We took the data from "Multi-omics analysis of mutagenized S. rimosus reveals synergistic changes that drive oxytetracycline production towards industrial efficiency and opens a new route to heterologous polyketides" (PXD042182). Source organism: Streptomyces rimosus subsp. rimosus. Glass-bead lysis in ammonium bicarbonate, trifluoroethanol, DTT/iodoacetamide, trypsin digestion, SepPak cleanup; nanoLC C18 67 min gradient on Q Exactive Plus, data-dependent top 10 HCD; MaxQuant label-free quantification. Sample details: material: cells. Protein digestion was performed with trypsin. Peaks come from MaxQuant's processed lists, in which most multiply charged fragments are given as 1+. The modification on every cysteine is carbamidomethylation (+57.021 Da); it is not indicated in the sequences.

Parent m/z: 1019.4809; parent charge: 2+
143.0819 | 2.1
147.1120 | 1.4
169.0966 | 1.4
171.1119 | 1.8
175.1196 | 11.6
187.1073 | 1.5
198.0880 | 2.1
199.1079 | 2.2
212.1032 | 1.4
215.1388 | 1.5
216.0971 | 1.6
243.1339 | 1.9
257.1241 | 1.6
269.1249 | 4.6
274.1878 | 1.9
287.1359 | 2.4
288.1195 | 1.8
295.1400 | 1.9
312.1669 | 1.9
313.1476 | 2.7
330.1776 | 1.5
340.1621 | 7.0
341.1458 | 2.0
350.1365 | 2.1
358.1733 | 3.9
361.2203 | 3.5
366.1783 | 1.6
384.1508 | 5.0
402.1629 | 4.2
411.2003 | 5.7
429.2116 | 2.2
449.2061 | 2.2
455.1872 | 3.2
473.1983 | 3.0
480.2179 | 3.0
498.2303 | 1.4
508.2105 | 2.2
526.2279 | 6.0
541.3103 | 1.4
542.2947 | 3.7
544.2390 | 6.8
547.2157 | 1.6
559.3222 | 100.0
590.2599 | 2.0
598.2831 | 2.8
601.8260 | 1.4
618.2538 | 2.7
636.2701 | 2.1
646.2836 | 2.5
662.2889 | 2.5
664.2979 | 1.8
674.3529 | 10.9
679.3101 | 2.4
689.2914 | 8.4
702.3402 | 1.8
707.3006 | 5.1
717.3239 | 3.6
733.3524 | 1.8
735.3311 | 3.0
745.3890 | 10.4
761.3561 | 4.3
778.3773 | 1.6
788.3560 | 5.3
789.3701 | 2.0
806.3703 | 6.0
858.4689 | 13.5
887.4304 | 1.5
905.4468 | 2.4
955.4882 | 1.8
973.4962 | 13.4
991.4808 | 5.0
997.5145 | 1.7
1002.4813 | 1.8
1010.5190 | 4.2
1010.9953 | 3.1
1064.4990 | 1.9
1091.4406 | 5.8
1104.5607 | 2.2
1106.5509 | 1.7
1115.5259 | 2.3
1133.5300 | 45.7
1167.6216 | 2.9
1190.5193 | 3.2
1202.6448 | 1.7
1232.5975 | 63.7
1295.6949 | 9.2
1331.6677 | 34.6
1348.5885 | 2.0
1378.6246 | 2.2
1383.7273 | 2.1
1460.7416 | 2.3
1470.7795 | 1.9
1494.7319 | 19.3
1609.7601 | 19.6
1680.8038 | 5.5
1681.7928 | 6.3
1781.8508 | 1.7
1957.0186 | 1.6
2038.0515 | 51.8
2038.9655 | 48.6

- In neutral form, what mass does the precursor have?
  Mass (neutral) 2036.947 Da, computed as (m/z − 1.00728) × 2.

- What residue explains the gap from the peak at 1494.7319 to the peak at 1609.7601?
  That is a gap of 115.0282, so it matches aspartate (D) (residue mass 115.0269).

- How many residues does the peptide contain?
  It contains 20 residues.

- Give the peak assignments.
  175.1196	y1
274.1878	y2
361.2203	y3
559.3222	y5
674.3529	y6
745.3890	y7
858.4689	y8
973.4962	y9
1133.5300	y10
1232.5975	y11
1331.6677	y12
1494.7319	y13
1609.7601	y14
1680.8038	y15
1781.8508	y16
143.0819	b2
257.1241	b4
358.1733	b5
429.2116	b6
544.2390	b7
707.3006	b8
806.3703	b9
905.4468	b10
541.3103	y5-H2O
542.2947	y5-NH3
955.4882	y9-H2O
1115.5259	y10-H2O
340.1621	b5-H2O
411.2003	b6-H2O
526.2279	b7-H2O
689.2914	b8-H2O
788.3560	b9-H2O
887.4304	b10-H2O
330.1776	a5
679.3101	a8
778.3773	a9
169.0966	SV-H2O internal
171.1119	PT-CO internal
187.1073	SV internal
198.0880	GGT-H2O internal
199.1079	PT internal
216.0971	GGT internal
287.1359	AGGT internal
288.1195	TAD internal
350.1365	ADY internal
449.2061	ADYV internal
1681.7928	y15 isotope

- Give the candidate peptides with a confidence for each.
  AAGGTADYVVCDLADPTSVR
Probability correct: 0.99

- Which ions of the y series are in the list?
  y1, y2, y3, y5, y6, y7, y8, y9, y10, y11, y12, y13, y14, y15 and y16.